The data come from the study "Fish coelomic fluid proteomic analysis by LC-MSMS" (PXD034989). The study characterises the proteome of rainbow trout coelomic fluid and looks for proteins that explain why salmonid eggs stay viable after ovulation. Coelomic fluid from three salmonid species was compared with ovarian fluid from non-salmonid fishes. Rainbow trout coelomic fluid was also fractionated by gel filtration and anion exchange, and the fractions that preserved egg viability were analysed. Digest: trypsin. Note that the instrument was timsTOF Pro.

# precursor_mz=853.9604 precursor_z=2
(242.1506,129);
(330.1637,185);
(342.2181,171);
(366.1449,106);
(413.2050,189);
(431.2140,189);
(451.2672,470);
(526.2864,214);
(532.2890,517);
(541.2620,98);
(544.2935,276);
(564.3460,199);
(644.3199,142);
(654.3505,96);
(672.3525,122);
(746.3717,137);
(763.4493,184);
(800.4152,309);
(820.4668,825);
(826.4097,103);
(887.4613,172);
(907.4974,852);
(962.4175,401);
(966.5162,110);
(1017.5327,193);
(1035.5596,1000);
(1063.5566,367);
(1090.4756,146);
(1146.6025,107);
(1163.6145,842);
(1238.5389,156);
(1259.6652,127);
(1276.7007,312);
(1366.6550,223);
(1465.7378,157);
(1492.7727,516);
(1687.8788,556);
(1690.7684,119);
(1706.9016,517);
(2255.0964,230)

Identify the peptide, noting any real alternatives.
TLSELQQSGAQLYLR
Match confidence: 99%

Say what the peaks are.
ion	m/z
LQ internal	242.1506
LSE internal	330.1637
b_4-H2O	413.2050
b_4	431.2140
y_3	451.2672
b_5-H2O	526.2864
b_5	544.2935
y_4	564.3460
b_6-H2O	654.3505
b_6	672.3525
y_6	763.4493
b_7	800.4152
y_7	820.4668
y_8	907.4974
y_9	1035.5596
y_10-NH3	1146.6025
y_10	1163.6145
y_11-NH3	1259.6652
y_11	1276.7007
y_13	1492.7727
parent	1706.9016

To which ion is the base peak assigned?
The ion at m/z 1035.5596 is y_9, corresponding to the last 9 residues (QSGAQLYLR), charge 1+.

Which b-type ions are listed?
b4, b5, b6 and b7.

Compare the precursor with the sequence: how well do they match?
We calculate m/z 853.9572, so the error is +3.7 ppm.

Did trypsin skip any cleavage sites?
No missed sites.